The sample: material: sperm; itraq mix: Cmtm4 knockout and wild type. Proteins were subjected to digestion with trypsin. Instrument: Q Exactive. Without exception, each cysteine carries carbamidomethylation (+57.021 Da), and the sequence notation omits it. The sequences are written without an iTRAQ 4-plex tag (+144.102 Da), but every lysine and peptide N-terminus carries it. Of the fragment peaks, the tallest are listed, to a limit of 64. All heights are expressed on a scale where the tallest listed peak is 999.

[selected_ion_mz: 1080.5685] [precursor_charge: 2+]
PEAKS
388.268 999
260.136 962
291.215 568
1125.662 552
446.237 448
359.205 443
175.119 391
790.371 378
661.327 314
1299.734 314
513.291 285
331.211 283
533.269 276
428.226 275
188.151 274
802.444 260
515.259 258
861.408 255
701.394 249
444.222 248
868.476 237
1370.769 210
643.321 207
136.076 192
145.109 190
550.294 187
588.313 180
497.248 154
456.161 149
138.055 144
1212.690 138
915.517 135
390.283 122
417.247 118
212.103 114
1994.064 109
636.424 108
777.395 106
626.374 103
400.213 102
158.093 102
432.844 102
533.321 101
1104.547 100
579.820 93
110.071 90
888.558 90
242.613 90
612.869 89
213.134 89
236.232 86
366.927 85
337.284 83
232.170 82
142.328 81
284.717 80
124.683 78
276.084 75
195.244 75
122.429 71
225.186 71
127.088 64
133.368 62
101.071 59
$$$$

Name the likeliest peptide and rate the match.
DVSSQEASSPLLTGQVLER, 0.99

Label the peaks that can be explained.
101.071 → imm. Q
145.109 → cleaved tag
158.093 → y1-NH3+
175.119 → y1+
260.136 → b1+
331.211 → a2+
359.205 → b2+
417.247 → y3+
428.226 → b3-H2O+
446.237 → b3+
515.259 → b4-H2O+
533.269 → b4+
643.321 → b5-H2O+
661.327 → b5+
701.394 → y6+
790.371 → b6+
802.444 → y7+
861.408 → b7+
1125.662 → y10+
1212.690 → y11+
1299.734 → y12+
1370.769 → y13+

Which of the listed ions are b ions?
b1, b2, b3, b4, b5, b6 and b7.

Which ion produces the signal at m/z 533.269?
You are looking at b4+ at m/z 533.269, which corresponds to the first 4 residues (DVSS), charge 1+.

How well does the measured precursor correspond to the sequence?
Expected m/z 1080.5669; deviation +1.5 ppm.

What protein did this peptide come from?
Conserved oligomeric Golgi complex subunit 2 (Cog2, Q921L5), residues 154 to 172.